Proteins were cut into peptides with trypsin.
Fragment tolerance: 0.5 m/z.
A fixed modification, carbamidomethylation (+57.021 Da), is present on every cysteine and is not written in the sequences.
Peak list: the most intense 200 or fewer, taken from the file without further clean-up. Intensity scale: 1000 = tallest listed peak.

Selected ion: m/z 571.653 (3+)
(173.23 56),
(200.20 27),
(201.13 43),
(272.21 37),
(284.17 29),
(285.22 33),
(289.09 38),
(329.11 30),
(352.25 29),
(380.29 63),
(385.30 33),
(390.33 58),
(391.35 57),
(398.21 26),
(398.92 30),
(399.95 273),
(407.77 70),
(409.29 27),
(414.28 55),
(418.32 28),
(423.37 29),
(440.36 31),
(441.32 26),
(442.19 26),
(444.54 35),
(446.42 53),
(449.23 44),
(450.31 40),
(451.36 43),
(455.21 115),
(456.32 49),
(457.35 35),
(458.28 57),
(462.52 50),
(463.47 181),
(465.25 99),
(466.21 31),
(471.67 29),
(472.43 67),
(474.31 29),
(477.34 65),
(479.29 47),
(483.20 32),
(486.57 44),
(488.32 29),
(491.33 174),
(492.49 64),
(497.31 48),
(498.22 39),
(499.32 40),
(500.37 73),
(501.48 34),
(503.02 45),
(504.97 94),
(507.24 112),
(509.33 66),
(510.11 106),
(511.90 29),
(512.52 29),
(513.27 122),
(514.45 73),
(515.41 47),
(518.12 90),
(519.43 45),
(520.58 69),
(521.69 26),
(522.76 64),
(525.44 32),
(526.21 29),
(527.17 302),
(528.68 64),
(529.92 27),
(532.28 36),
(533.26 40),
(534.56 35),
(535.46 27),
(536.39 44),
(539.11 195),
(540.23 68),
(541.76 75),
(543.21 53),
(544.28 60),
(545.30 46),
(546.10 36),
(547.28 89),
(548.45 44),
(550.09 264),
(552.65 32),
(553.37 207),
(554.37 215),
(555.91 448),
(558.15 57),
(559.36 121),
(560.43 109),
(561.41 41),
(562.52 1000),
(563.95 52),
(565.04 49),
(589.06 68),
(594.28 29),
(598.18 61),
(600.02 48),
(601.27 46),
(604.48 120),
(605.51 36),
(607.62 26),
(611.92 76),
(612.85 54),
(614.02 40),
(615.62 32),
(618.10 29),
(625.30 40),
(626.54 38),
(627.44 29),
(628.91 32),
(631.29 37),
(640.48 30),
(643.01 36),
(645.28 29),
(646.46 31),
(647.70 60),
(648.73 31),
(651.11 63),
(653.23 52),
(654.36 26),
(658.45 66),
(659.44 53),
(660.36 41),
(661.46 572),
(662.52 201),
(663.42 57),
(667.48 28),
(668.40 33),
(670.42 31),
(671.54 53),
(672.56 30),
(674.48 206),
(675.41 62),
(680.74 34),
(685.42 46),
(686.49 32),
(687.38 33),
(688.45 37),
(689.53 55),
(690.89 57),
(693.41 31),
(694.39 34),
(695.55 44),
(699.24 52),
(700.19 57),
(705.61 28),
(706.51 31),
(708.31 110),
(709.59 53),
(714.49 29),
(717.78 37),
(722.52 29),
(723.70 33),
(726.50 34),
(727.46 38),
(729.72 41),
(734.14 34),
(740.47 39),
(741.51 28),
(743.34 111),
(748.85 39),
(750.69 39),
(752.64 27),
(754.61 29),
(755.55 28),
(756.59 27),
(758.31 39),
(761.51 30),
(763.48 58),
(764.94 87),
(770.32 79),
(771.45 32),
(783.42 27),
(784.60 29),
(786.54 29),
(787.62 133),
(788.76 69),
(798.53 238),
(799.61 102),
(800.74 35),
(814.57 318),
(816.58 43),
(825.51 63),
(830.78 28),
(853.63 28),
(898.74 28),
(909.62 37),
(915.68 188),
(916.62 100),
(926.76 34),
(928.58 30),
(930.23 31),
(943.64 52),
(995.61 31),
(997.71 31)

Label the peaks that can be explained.
390.33 y3 | 491.33 y4 | 604.48 y5 | 661.46 y6 | 798.53 y7 | 399.95 y7++ | 708.31 y12++ | 414.28 b4 | 674.48 b6 | 787.62 b7 | 915.68 b8 | 527.17 b9++ | 518.12 b9-H2O++ | 492.49 y4 isotope | 605.51 y5 isotope | 675.41 b6 isotope | 788.76 b7 isotope | 799.61 y7 isotope | 916.62 b8 isotope

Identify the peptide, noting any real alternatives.
LGKDLFIQHGLTTNR, 99%

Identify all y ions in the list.
y3, y4, y5, y6, y7 and y12.